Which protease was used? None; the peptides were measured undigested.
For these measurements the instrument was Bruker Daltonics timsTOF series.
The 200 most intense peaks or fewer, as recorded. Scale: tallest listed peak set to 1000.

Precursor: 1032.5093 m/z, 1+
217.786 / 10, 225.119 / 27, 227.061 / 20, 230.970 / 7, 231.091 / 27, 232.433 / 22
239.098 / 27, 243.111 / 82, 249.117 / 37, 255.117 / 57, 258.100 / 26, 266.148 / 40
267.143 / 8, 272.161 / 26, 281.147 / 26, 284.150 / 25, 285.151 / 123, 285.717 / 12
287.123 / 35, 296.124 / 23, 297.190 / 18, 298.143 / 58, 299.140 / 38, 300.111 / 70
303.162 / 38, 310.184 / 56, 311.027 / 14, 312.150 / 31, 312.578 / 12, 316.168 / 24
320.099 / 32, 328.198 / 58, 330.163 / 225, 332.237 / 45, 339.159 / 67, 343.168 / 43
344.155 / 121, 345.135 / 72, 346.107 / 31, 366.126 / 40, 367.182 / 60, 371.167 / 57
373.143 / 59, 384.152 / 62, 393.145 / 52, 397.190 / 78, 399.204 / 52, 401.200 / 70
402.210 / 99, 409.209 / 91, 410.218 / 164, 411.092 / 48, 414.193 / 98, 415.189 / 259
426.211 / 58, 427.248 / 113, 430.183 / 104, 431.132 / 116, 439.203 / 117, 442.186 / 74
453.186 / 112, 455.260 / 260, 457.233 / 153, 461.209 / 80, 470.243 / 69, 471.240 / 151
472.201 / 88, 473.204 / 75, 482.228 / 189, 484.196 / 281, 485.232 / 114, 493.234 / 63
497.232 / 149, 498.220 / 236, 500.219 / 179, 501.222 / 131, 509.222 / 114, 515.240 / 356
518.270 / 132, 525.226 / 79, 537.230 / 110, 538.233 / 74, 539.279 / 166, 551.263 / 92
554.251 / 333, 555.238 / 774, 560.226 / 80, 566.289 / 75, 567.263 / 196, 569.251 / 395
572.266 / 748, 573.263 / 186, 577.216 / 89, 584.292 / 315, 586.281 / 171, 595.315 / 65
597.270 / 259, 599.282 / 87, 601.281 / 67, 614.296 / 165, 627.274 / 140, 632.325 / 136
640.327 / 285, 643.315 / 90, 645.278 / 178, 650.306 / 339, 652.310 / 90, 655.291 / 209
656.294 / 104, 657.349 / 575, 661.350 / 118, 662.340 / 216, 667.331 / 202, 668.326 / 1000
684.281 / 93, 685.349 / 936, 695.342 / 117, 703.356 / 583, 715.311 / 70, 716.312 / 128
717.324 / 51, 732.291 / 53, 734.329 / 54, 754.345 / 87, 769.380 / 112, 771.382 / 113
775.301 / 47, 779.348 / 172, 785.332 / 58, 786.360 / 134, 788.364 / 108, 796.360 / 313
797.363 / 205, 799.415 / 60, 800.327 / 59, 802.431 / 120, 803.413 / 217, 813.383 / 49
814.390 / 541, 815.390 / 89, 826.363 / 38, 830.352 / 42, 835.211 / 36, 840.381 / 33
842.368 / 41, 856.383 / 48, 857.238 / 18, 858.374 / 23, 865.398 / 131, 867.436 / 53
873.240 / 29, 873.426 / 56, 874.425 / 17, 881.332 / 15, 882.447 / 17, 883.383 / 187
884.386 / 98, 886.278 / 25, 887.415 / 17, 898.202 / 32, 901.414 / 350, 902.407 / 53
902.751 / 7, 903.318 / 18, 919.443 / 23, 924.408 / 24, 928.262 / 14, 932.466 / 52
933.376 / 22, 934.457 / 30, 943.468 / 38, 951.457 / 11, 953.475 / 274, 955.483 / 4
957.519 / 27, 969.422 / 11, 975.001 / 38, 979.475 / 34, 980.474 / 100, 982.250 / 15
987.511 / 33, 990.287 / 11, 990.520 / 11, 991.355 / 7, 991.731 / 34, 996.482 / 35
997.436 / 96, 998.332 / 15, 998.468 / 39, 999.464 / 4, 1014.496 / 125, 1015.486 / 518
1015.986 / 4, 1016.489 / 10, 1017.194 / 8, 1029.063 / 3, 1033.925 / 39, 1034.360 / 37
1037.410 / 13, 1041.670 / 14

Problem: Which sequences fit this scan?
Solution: TEVANGIESL (high)

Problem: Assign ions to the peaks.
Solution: y5 (518.270), y6 (632.325), y7 (703.356), y8 (802.431), b2 (231.091), b3 (330.163), b4 (401.200), b5 (515.240), b6 (572.266), b7 (685.349), b8 (814.390), b9 (901.414), y6-H2O (614.296), b5-H2O (497.232), b5-NH3 (498.220), b6-H2O (554.251), b6-NH3 (555.238), b7-H2O (667.331), b7-NH3 (668.326), b8-H2O (796.360), a7 (657.349), a9 (873.426), prec-H2O (1014.496), prec-NH3 (1015.486), internal ANG (243.111), internal VAN (285.151), internal EVAN (414.193), b6 13C (573.263), b8-H2O 13C (797.363), b8 13C (815.390), a9 13C (874.425), b9 13C (902.407), prec-NH3 13C (1016.489)

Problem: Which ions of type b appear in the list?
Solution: b2, b3, b4, b5, b6, b7, b8 and b9.